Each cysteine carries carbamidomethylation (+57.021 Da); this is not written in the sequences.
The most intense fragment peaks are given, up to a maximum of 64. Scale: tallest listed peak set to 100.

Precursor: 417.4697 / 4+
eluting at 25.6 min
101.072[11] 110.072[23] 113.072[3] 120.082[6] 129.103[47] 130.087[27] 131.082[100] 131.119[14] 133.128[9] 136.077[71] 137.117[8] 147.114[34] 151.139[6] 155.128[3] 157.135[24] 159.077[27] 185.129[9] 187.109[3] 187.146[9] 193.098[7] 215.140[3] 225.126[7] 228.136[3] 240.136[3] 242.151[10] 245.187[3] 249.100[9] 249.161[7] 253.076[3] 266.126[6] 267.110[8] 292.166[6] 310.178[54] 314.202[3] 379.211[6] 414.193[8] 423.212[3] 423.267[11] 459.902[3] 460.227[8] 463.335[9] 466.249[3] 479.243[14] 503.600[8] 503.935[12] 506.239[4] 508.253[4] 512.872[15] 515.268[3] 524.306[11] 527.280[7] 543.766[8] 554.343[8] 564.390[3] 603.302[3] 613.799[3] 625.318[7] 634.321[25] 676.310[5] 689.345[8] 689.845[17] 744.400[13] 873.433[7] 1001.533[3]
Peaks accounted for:
  101.072 imm Q
  110.072 imm H
  129.103 y1-18
  130.087 y1-17
  131.082 a2
  136.077 imm Y
  147.114 y1
  157.135 internal AL-28
  159.077 b2
  185.129 internal AL
  187.146 internal TI-28
  215.140 internal TI
  242.151 internal LQ
  249.100 internal HE-18
  266.126 internal QH
  267.110 internal HE
  292.166 y2-18
  310.178 y2
  379.211 internal LQH
  423.212 y10^3
  423.267 y3
  503.600 y12^3
  503.935 y12^3 13C
  508.253 internal LQHE
  524.306 y4
  527.280 y13^3
  613.799 b11-18^2
  625.318 y10-18^2
  634.321 y10^2
  689.345 y11-18^2
  689.845 y11-17^2
  744.400 y6
  873.433 y7
  1001.533 y8
Peptide call: SALQHEKEGYTIYK
How sure: high
Modified residues: none
Monoisotopic mass: 1665.8362 Da
Precursor error: +8.1 ppm
Source protein: Clustered mitochondria protein homolog (CLUH, O75153)

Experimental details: Sample from Homo sapiens. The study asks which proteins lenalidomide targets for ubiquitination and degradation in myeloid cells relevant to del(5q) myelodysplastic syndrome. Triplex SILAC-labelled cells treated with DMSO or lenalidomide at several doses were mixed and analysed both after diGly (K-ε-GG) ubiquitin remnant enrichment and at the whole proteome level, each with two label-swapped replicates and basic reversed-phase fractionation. Sample conditions: extract: whole proteome; method: triplex SILAC (light/medium/heavy), basic reversed-phase fractionation, Q Exactive; silac mix: light DMSO, medium lenalidomide 1 uM, heavy lenalidomide 10 uM; fraction: 18. Protease for the digest: trypsin. MS/MS fragmentation: HCD.